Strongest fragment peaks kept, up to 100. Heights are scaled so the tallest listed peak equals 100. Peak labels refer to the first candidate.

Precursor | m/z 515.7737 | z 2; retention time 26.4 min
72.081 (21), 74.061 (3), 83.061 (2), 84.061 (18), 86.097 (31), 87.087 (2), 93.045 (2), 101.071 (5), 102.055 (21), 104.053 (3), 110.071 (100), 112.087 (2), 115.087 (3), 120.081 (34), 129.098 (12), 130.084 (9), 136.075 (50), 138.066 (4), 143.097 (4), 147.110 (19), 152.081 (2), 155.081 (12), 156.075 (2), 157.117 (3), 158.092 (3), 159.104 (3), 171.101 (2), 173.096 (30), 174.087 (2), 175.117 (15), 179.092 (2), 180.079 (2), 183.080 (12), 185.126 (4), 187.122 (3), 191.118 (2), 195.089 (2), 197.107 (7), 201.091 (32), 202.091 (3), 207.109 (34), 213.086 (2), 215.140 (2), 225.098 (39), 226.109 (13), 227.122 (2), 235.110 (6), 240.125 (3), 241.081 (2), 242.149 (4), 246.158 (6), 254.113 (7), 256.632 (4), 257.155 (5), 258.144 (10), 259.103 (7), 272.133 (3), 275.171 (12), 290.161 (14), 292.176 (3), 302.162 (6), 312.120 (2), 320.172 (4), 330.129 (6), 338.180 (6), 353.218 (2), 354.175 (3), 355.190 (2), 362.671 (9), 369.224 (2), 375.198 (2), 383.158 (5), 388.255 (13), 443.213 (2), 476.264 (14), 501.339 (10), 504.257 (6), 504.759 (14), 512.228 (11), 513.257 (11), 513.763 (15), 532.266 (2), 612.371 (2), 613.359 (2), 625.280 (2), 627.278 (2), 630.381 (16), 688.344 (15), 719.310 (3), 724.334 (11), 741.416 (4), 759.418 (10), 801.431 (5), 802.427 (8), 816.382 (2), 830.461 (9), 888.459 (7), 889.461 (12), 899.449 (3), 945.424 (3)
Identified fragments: y1+ at 147.11; y2+ at 275.17; y3+ at 388.26; y4+ at 501.34; y5+ at 630.38; y6+ at 759.42; y7+ at 830.46; y1-NH3+ at 130.08; y2-NH3+ at 258.14; y5-H2O+ at 612.37; y5-NH3+ at 613.36; y6-H2O+ at 741.42; b3-H2O+ at 254.11; b4-H2O+ at 383.16; b6-H2O+ at 625.28; a1+ at 102.06; internal AEE-H2O at 312.12; internal AEE at 330.13; internal AEEI at 443.21; imm(L/I) at 86.10; imm(Q) at 101.07
Sequence: EAAEEILQK
Assignment confidence: 99%
Modifications: none | Molecular formula: C44H75N11O17 | Error: -1.4 ppm | Share of listed intensity explained: 21% | Bonds covered: 7 of 8 | Precursor neutral mass: 1029.533 Da | Order not fixed by the main ion series: E1-A2

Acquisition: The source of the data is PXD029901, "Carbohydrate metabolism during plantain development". The analysed material came from Musa AAB Group. Lyophilized fruit pulp; phenol extraction with ammonium acetate precipitation; 20 µg protein trypsin digested, C18 spin column cleanup; Ultimate 3000 UPLC with Q Exactive Orbitrap; label-free quantification in Progenesis with Mascot search. Sample details: material: fruit pulp; extract: phenol extraction, ammonium acetate precipitation, tryptic digest. Proteolysis was carried out with trypsin. The mass spectrometer was Q Exactive.